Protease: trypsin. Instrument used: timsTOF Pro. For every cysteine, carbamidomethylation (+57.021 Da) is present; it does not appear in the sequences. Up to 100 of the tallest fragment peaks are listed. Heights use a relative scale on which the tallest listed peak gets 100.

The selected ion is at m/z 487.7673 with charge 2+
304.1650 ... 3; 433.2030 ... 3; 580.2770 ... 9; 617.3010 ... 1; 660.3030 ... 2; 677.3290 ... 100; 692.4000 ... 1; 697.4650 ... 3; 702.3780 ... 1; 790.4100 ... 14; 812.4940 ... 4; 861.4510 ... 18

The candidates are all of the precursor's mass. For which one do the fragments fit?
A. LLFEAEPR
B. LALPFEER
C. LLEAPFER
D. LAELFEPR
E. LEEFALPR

B
Matching b and y ions: 1 for A, 6 for B, 2 for C, 2 for D and 1 for E.

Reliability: high
Fragment annotation:
y2 304.1650
y3 433.2030
y4 580.2770
y5-NH3 660.3030
y5 677.3290
y6 790.4100
y7 861.4510